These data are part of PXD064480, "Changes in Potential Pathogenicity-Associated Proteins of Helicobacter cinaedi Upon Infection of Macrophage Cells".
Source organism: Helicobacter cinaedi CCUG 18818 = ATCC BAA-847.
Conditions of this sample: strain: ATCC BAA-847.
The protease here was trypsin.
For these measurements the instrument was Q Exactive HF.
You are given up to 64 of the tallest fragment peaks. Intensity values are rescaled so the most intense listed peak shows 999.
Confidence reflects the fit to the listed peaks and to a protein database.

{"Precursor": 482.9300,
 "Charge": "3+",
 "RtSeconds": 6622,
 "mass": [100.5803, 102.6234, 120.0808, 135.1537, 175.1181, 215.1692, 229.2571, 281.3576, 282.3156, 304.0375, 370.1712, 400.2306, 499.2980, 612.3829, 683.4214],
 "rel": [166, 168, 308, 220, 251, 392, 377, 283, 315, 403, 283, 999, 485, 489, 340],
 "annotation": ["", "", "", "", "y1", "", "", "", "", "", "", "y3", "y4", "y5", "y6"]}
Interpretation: VIDYLC[Carbamidomethyl]AIVPQR, probability 0.90
PTMs: carbamidomethylation on C6 | Precursor error: -1.3 ppm | Explained intensity: 47% | Bond coverage: 5 of 11 | Protein match: Pyridoxine 5'-phosphate synthase (pdxJ, A0AAI8QHU6) | Position in protein: 76-87 | Protein's organism: Helicobacter cinaedi | Order not shown by the fragments: V1-C6, P10-Q11